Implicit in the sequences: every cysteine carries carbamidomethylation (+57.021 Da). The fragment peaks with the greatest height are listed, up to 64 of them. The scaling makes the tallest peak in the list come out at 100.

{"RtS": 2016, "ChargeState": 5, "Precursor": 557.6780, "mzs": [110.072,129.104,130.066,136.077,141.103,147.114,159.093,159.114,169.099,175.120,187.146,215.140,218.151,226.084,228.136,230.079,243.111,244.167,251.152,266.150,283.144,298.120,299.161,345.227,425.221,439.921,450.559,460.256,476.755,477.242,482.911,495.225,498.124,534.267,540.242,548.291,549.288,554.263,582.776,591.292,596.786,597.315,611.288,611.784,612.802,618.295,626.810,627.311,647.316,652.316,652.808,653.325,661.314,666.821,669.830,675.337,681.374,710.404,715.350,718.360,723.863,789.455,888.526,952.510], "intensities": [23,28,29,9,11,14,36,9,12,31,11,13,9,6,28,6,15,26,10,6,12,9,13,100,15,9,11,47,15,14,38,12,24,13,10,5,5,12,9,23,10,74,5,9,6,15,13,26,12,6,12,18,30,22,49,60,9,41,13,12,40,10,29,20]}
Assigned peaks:
- 110.072: imm H
- 159.093: imm W
- 159.114: a2
- 169.099: b2-H2O
- 175.120: y1
- 230.079: internal ND
- 243.111: internal NQ
- 251.152: internal HL
- 266.150: internal PPA
- 283.144: internal PAN
- 299.161: y5++
- 345.227: y3
- 425.221: b4
- 450.559: y12+++
- 460.256: y4
- 476.755: y8++
- 482.911: y13+++
- 495.225: internal PPAND
- 534.267: y9++
- 582.776: y10-NH3++
- 591.292: y10++
- 597.315: y5
- 618.295: y11-NH3++
- 626.810: y11++
- 653.325: b6
- 661.314: b11-NH3++
- 666.821: y12-NH3++
- 669.830: b11++
- 675.337: y12++
- 710.404: y6
- 715.350: y13-NH3++
- 718.360: b12++
- 723.863: y13++
- 952.510: y8
Plausible peptides:
1. VSTHLDKQEWNPPANDNQLHDGLR [0.99]
Modifications: none | Molecular formula: C119H182N38O40 | Precursor mass error: +5.8 ppm | Backbone bonds with an ion: 13 of 23 | Species: Homo sapiens | Precursor neutral mass: 2783.354 Da

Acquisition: Biological source: Homo sapiens. The spectra were recorded with HCD fragmentation.